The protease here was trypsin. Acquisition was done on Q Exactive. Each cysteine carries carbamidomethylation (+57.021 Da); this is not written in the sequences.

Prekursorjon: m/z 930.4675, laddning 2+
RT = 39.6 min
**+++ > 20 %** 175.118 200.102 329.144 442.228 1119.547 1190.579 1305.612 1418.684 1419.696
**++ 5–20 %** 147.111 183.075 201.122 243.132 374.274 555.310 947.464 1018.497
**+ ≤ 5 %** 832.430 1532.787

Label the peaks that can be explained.
147.111 = y1, 183.075 = b2-17, 200.102 = b2, 243.132 = int(EL), 329.144 = b3, 374.274 = y3, 442.228 = b4, 555.310 = b5, 832.430 = y7, 947.464 = y8, 1018.497 = y9, 1119.547 = y10, 1190.579 = y11, 1305.612 = y12, 1418.684 = y13, 1419.696 = y13 isotope

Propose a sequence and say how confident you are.
AQELIDATADEVDDKVK
Conf.: high

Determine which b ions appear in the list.
b2, b3, b4 and b5.

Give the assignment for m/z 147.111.
m/z 147.111 is assigned as y1, that is, the last residue (K), charge 1+.

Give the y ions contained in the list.
y1, y3, y7, y8, y9, y10, y11, y12 and y13.

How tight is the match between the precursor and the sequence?
m/z (calc) = 930.4653; error = +2.4 ppm.